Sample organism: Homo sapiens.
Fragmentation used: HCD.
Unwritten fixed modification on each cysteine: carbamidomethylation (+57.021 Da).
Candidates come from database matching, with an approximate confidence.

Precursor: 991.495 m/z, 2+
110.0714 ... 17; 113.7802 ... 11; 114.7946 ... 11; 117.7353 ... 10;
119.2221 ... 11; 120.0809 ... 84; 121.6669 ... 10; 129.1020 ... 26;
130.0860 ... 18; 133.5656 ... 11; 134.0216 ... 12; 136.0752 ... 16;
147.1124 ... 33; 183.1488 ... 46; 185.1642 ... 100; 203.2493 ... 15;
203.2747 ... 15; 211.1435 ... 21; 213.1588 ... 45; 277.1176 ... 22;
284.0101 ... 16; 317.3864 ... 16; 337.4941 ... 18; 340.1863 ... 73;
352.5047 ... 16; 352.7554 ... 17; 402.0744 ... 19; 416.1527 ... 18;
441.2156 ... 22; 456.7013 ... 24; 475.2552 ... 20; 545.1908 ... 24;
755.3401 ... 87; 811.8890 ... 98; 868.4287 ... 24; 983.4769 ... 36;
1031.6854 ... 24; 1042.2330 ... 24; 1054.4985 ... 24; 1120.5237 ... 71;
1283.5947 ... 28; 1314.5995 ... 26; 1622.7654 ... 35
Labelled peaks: 147.1124 (y1 +K), 441.2156 (y3 +MY), 755.3401 (y5 +WQ), 868.4287 (y6 +I), 983.4769 (y7 +D), 1120.5237 (y8 +H), 1283.5947 (y9 +Y), 1622.7654 (y12 +PIE), 811.8890 (y12^2), 213.1588 (b2 +VI), 129.1020 (y1-18), 130.0860 (y1-17), 185.1642 (a2), 183.1488 (int. PI-28), 211.1435 (int. PI), 340.1863 (int. PIE), 416.1527 (int. YHD), 110.0714 (Imm-H), 120.0809 (Imm-F), 136.0752 (Imm-Y)
Best match: VIFPIEYHDIWQMYK (99%)
Modifications: none; Monoisotopic mass: 1980.9808 Da; Bond coverage: 9 of 14; Source protein: Ribonucleoside-diphosphate reductase subunit M2 (RRM2, P31350)